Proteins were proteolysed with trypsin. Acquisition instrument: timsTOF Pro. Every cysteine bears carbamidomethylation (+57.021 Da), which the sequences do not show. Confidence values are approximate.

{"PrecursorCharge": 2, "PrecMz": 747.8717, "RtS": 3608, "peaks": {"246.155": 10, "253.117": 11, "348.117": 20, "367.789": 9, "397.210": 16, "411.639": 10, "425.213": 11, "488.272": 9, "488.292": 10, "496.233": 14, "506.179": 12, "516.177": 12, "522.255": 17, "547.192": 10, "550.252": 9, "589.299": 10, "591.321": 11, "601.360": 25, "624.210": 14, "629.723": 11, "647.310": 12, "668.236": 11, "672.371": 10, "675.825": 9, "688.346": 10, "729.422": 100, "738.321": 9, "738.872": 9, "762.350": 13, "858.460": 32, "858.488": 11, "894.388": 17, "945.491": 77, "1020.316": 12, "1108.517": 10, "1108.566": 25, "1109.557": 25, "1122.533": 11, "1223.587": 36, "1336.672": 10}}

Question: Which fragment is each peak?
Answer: 246.155 is y2 +AR; 488.292 is y4 +LE; 601.360 is y5 +L; 729.422 is y7 +GA; 858.460 is y8 +E; 945.491 is y9 +S; 1108.566 is y10 +Y; 1223.587 is y11 +D; 1336.672 is y12 +I; 550.252 is b5; 894.388 is b9; 522.255 is a5; 738.872 is precursor-H2O^2

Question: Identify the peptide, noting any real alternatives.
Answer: SAIDYSEGALLEAR (99%)

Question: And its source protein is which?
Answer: Cysteine--tRNA ligase, mitochondrial (CARS2, Q2KIF8), residues 343 to 356.

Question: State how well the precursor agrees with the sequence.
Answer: Taking 747.8754 as the calculated m/z, the error equals -4.9 ppm.

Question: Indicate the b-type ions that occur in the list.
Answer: b5 and b9.

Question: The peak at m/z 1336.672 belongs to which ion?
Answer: The ion at m/z 1336.672 is y12, corresponding to the last 12 residues (IDYSEGALLEAR), charge 1+.